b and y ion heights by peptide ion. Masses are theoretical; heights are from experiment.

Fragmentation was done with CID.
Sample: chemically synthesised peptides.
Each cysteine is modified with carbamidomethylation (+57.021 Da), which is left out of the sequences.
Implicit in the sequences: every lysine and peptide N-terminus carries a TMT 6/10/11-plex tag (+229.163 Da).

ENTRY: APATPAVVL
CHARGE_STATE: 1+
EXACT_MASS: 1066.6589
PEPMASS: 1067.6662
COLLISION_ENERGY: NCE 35
301.21,4 <b1>
398.26,2 <b2>
469.30,14 <b3>
498.33,10 <y5>
570.34,65 <b4>
599.38,2 <y6>
738.43,34 <b6>
767.47,40 <y8>
837.50,100 <b7>
936.57,98 <b8>

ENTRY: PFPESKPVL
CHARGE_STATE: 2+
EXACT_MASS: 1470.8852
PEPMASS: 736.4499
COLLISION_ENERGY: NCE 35
231.17,2 <y2>
327.22,1 <b1>
328.22,2 <y3>
474.29,42 <b2>
571.34,1 <b3>
572.84,45 <b6++>
573.34,45 <y8++>
621.37,7 <b7++>
670.90,100 <b8++>
685.48,7 <y4>
700.39,22 <b4>
772.51,22 <y5>
787.42,5 <b5>
901.56,3 <y6>
998.61,71 <y7>
1144.68,5 <b6>
1145.68,11 <y8>

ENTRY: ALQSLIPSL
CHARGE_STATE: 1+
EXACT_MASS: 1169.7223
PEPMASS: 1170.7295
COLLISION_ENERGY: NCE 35
414.29,1 <b2>
542.35,4 <b3>
629.38,8 <b4>
742.47,35 <b5>
855.55,100 <b6>
1039.63,3 <b8>

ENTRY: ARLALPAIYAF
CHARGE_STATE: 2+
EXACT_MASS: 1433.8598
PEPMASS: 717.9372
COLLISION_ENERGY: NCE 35
237.12,1 <y2>
377.76,1 <b5++>
400.19,2 <y3>
426.29,2 <b6++>
461.81,12 <b7++>
518.35,42 <b8++>
599.88,75 <b9++>
635.40,100 <b10++>
641.43,3 <b4>
681.36,6 <y6>
754.51,14 <b5>
794.44,1 <y7>
922.60,9 <b7>
1035.69,26 <b8>
1198.75,5 <b9>

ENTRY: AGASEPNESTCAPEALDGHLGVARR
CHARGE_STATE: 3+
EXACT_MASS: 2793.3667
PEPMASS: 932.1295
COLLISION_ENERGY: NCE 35
301.21,2 <b1>
331.22,2 <y2>
358.23,2 <b2>
402.26,3 <y3>
404.75,1 <y7++>
429.27,6 <b3>
433.26,100 <y8++>
490.77,2 <y9++>
501.33,1 <y4>
516.30,5 <b4>
558.35,3 <y5>
582.83,10 <y11++>
645.34,20 <b5>
647.35,3 <y12++>
671.43,2 <y6>
695.88,4 <y13++>
742.39,1 <b6>
808.49,2 <y7>
811.41,2 <y15++>
856.44,3 <b7>
861.94,2 <y16++>
865.51,11 <y8>
905.45,31 <y17++>
985.48,10 <b8>
1027.00,1 <y19++>
1062.48,4 <b19++>
1072.51,2 <b9>
1075.52,33 <y20++>
1140.05,1 <y21++>
1147.53,3 <b21++>
1173.56,2 <b10>
1183.56,4 <y22++>
1197.07,3 <b22++>
1219.08,2 <y23++>
1232.58,2 <b23++>
1247.59,8 <y24++>
1293.70,1 <y12>
1310.63,17 <b24++>
1333.59,2 <b11>
1390.76,1 <y13>
1404.63,6 <b12>
1630.72,3 <b14>
1701.76,1 <b15>
1929.87,28 <b17>

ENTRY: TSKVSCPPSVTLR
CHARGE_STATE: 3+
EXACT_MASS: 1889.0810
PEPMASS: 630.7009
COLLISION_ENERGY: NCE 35
288.20,4 <y2>
331.22,6 <b1>
336.71,4 <y6++>
385.23,15 <y7++>
388.26,34 <b3++>
389.25,2 <y3>
418.25,4 <b2>
437.79,2 <b4++>
481.31,4 <b5++>
488.32,6 <y4>
558.30,4 <y10++>
561.32,100 <b6++>
575.35,6 <y5>
609.85,6 <b7++>
672.40,28 <y6>
701.89,28 <b9++>
736.93,9 <y11++>
769.46,92 <y7>
775.51,4 <b3>
780.44,62 <y12++>
801.95,36 <b11++>
858.49,17 <b12++>
874.58,6 <b4>
929.49,17 <y8>
961.61,4 <b5>
1016.52,28 <y9>
1115.59,9 <y10>
1121.64,11 <b6>

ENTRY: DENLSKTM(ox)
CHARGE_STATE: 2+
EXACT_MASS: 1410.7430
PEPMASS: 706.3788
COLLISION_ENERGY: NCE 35
267.10,2 <y2>
345.20,40 <b1>
474.24,37 <b2>
534.28,1 <y7++>
573.33,97 <b6++>
588.28,28 <b3>
623.86,100 <b7++>
624.36,64 <y3>
701.37,3 <b4>
711.39,6 <y4>
788.40,14 <b5>
824.47,10 <y5>
938.52,28 <y6>
1067.56,23 <y7>
1145.66,4 <b6>
1246.70,2 <b7>

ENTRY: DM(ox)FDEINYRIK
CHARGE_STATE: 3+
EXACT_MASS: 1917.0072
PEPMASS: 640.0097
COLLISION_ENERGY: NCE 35
518.33,86 <y6++>
582.85,100 <y7++>
754.33,43 <b4>
787.42,14 <y10++>
883.37,29 <b5>

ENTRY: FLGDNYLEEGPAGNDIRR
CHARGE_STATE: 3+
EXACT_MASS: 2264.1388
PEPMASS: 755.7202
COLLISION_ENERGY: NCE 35
222.66,14 <y3++>
280.17,1 <y4++>
331.22,1 <y2>
337.19,1 <y5++>
377.24,16 <b1>
444.30,22 <y3>
490.32,16 <b2>
559.33,3 <y4>
607.30,3 <y11++>
662.37,99 <b4>
663.84,28 <y12++>
673.37,1 <y5>
730.40,6 <y6>
745.37,3 <y13++>
776.41,43 <b5>
801.43,3 <y7>
802.39,100 <y14++>
898.49,7 <y8>
939.48,70 <b6>
944.96,17 <y17++>
955.51,14 <y9>
1046.02,35 <b17++>
1052.56,29 <b7>
1084.55,4 <y10>
1181.60,33 <b8>
1213.59,3 <y11>
1310.65,51 <b9>
1367.67,14 <b10>
1535.76,3 <b12>
1821.85,16 <b15>